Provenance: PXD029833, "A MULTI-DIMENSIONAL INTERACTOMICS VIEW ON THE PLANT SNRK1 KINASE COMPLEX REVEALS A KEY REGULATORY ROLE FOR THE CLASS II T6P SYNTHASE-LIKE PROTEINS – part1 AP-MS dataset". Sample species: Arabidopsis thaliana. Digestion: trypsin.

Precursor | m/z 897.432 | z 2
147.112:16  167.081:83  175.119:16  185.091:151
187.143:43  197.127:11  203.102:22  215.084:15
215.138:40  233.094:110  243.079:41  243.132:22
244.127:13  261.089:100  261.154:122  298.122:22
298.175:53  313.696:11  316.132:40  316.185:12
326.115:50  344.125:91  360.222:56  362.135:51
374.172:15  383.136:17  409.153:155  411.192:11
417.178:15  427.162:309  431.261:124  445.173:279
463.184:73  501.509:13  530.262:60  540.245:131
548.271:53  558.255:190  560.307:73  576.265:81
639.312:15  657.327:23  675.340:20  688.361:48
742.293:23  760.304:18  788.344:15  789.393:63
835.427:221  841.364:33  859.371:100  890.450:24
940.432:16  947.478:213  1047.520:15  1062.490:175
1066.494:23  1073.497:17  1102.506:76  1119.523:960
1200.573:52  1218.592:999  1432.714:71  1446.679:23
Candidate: EMTTIVGDGTTQEAVNK (very high, 99%)
Modified residues: none; Molecular formula: C73H124N20O30S; Calculated monoisotopic mass: 1792.8513 Da; Matched intensity: 75%; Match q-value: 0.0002; Measured neutral mass: 1792.849 Da
Ions assigned: y1 147.112; internal TT-H2O 185.091; internal TI-CO 187.143; internal TI-H2O 197.127; internal TT 203.102; internal TI 215.138; a2 233.094; b2-H2O 243.079; y2-NH3 244.127; b2 261.089; y2 261.154; internal TTI-H2O 298.175; internal TTI 316.185; b3-H2O 344.125; y3 360.222; b3 362.135; y4 431.261; b4-H2O 445.173; b4 463.184; a5 548.271; b5-H2O 558.255; y5 560.307; b5 576.265; b6-H2O 657.327; b6 675.340; y6 688.361; y7 789.393; y8 890.450; y9 947.478; y10 1062.490; y11-NH3 1102.506; y11 1119.523; y12-H2O 1200.573; y12 1218.592; y14 1432.714